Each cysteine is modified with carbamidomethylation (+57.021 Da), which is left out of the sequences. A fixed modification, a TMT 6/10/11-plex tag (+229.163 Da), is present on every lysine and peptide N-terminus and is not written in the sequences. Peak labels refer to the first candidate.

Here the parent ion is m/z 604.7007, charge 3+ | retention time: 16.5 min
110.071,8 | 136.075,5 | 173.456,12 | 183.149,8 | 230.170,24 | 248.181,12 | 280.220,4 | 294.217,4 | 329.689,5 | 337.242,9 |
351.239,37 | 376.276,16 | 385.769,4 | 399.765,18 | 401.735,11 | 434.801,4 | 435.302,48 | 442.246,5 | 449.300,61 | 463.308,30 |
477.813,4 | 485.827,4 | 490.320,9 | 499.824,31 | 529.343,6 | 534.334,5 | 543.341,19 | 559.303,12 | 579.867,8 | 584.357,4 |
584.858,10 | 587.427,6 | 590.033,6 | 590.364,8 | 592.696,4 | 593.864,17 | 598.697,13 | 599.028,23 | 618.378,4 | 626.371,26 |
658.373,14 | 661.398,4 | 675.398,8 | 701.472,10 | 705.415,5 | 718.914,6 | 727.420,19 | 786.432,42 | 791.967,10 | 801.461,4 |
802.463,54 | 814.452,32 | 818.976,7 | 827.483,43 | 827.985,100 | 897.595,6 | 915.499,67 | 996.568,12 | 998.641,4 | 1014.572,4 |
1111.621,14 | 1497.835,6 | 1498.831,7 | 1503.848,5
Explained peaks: 376.276 y1, 463.308 y2, 626.371 y3, 727.420 y4, 814.452 y5, 915.499 y6, 1014.572 y7, 1111.621 y8, 587.427 b1, 294.217 b1(2+), 701.472 b2, 351.239 b2(2+), 399.765 b3(2+), 897.595 b4, 449.300 b4(2+), 998.641 b5, 499.824 b5(2+), 543.341 b6(2+), 593.864 b7(2+), 675.398 b8(2+), 718.914 b9(2+), 534.334 b6-18(2+), 584.858 b7-18(2+), 598.697 p-18(3+), 599.028 p-17(3+), 136.075 imm(Y), 230.170 cleaved tag
Best match: KNPVTSTYSK, confident, 99%
Modifications: only the fixed ones
Chemical formula: C73[13C]12H141N16[15N]3O23
Error: +2.3 ppm
Matched intensity: 50%
Cleavages seen: 9 of 9
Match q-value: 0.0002
Protein match: 5'-AMP-activated protein kinase catalytic subunit alpha-1 (PRKAA1, Q13131)
Residues: 448-457
Taxon: Homo sapiens
Neutral mass: 1811.080 Da
Order not shown by the fragments: none

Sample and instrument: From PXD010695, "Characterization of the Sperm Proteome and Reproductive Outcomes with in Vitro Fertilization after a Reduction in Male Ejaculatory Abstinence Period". The sample originates from Homo sapiens. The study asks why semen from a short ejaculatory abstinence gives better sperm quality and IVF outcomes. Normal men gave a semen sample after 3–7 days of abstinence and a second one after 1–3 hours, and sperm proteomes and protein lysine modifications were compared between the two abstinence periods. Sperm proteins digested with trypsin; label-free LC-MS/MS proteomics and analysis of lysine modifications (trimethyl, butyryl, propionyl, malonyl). Experimental condition: material: sperm from semen; clinical group: normal. Digested with trypsin. The peptide ions were fragmented by HCD; the mass spectrometer was Orbitrap Fusion.